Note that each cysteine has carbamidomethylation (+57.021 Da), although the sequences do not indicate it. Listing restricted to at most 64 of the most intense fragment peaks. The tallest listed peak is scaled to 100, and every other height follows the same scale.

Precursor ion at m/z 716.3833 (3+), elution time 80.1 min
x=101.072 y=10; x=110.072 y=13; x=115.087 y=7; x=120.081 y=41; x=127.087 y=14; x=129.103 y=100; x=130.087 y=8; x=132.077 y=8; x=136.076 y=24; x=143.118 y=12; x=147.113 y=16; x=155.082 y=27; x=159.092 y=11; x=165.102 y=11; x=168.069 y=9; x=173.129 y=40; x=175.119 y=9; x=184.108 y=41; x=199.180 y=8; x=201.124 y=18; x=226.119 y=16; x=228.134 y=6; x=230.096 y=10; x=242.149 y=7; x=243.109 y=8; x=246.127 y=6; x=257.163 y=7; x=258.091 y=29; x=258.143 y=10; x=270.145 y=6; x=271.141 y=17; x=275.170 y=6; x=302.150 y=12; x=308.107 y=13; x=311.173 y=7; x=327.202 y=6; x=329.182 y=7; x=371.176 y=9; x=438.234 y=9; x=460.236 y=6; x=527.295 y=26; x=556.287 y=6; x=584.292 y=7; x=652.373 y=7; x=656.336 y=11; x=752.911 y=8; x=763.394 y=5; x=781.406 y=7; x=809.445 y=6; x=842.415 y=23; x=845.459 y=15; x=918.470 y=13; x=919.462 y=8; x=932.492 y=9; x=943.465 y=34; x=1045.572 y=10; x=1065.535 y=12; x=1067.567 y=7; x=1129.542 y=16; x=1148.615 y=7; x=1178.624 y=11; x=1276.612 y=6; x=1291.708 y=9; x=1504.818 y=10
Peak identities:
147.11	y1 +K
275.17	y2 +Q
438.23	y3 +Y
652.37	y5 +TL
781.41	y6 +E
918.47	y7 +H
1065.54	y8 +F
1178.62	y9 +L
1291.71	y10 +I
1504.82	y13 +GGV
752.91	y13++
809.45	y14++ +I
201.12	b2 +SI
129.10	y1-H2O
130.09	y1-NH3
257.16	y2-H2O
258.14	y2-NH3
763.39	y6-H2O
173.13	a2
228.13	internal IGG
311.17	internal QSI-H2O
327.20	internal IGGV
329.18	internal QSI
101.07	immonium Q
110.07	immonium H
120.08	immonium F
136.08	immonium Y
Possible peptides:
1. SINQSIGGVILFHETLYQK - high, 90%
Precursor error: -6.6 ppm
Share of listed intensity explained: 46%
Bonds covered: 12 of 18
Organism: Homo sapiens
Observed mass: 2146.128 Da

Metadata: The sample was prepared from Homo sapiens. Recorded for this sample: material: liver tissue; method: LC-MS/MS, Q Exactive HF. The experiment used HCD for fragmentation.